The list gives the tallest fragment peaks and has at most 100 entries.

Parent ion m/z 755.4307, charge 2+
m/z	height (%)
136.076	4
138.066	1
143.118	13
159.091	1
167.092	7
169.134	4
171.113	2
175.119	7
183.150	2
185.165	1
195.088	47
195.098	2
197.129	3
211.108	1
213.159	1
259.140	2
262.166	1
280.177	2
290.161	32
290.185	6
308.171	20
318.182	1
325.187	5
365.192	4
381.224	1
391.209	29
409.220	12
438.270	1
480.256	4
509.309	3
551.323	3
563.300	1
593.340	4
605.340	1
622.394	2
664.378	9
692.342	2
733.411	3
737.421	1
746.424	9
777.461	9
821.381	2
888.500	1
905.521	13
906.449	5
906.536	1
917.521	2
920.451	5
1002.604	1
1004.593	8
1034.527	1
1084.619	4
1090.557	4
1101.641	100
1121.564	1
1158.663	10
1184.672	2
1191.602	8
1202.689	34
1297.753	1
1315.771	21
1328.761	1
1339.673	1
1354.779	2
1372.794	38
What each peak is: 175.12 (y1), 480.26 (y4), 593.34 (y5), 664.38 (y6), 777.46 (y7), 905.52 (y8), 1004.59 (y9), 1101.64 (y10), 551.32 (y10^2+), 1202.69 (y11), 1315.77 (y12), 1372.79 (y13), 195.09 (b2), 308.17 (b3), 409.22 (b4), 605.34 (b6), 917.52 (b9), 259.14 (y2-NH3), 888.50 (y8-NH3), 1084.62 (y10-NH3), 1184.67 (y11-H2O), 1297.75 (y12-H2O), 1354.78 (y13-H2O), 290.16 (b3-H2O), 391.21 (b4-H2O), 167.09 (a2), 280.18 (a3), 381.22 (a4), 746.42 (precursor-H2O^2+), 143.12 (internal GL-CO), 169.13 (internal PV-CO), 171.11 (internal GL), 197.13 (internal PV), 318.18 (internal LGF), 325.19 (internal PVQ), 438.27 (internal PVQL), 509.31 (internal PVQLA), 622.39 (internal PVQLAL)
What it could be:
1) HGLTPVQLALGFTR [confident]
Formula: C69H112N20O18; Calculated mass: 1508.8463 Da; Explained intensity: 86%; Protein match: Protein ta (KK1_023418, A0A151T1Q3); Precursor neutral mass: 1508.847 Da

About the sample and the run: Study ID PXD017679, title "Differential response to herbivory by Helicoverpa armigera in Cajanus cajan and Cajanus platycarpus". Species of origin: Cajanus cajan. Experimental condition: material: leaf. Digest: trypsin. Instrument | Q Exactive HF.